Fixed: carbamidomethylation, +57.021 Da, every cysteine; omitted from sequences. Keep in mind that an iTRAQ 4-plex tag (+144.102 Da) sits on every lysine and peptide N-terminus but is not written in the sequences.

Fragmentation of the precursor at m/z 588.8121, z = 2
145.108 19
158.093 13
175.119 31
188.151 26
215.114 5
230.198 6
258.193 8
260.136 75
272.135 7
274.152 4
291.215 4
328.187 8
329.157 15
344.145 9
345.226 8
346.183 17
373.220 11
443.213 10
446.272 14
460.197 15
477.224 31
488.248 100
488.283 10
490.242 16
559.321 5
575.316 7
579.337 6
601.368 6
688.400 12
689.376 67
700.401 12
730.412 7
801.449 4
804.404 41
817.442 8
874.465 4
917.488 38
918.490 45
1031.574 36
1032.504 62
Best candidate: DIDVIMGGGR
Assignment confidence: 0.99
Theoretical neutral mass: 1175.6090 Da
Mass error: +0.5 ppm
Bonds covered: 6 of 9
Observed mass: 1175.610 Da
Residues whose order the peaks leave open: V4-I5
Marked peaks:
  488.248 b3
  260.136 b1
  689.376 y7
  804.404 y8
  917.488 y9
  175.119 y1
  477.224 y5
  145.108 tag ion
  346.183 y4
  329.157 y4-NH3
  460.197 y5-NH3
  158.093 y1-NH3
  700.401 b5
  373.220 b2
  328.187 internal-IDV
  345.226 a2
  272.135 y3-NH3
  215.114 y2-NH3

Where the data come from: Origin (species): Mus musculus. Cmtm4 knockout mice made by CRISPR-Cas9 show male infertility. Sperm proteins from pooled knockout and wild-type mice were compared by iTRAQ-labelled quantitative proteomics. Recorded for this sample: material: sperm; itraq mix: Cmtm4 knockout and wild type. The peptides result from digestion with trypsin. Measured on Q Exactive.